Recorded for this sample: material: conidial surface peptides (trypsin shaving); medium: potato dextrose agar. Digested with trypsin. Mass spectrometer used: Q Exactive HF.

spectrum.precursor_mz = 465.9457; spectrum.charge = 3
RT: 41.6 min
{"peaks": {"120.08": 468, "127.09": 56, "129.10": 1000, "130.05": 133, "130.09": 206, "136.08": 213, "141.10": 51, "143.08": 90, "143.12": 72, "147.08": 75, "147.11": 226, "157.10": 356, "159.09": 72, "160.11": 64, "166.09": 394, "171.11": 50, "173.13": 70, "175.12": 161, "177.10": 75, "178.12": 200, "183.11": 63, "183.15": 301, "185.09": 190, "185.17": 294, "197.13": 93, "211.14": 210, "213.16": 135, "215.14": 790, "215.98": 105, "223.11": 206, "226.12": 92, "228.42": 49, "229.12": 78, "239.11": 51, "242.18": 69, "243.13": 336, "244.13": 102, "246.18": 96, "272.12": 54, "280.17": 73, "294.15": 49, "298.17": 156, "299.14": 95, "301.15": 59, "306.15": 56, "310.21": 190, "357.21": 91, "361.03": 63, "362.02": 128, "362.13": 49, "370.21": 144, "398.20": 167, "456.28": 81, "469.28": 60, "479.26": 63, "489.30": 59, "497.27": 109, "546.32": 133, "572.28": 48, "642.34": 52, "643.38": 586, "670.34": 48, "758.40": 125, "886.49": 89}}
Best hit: SPIVIKDPGSGVVK, 0.99
Theoretical neutral mass: 1394.8133 Da; Precursor error: +1.4 ppm; Explained intensity: 42%; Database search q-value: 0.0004; Order not fixed by the main ion series: S1-P2, V4-I5, S10-G11
Fragment assignments: 129.10 = y1-H2O, 130.09 = y1-NH3, 147.11 = y1, 157.10 = a2, 173.13 = y3²⁺, 185.09 = b2, 226.12 = internal SGV-H2O, 244.13 = internal SGV, 246.18 = y2, 280.17 = b3-H2O, 298.17 = b3, 299.14 = internal PGSG, 310.21 = internal PIV, 357.21 = internal IKD, 398.20 = internal KDPG, 456.28 = internal VIKD, 489.30 = y5, 497.27 = internal PGSGVV, 546.32 = y6, 643.38 = y7, 758.40 = y8, 886.49 = y9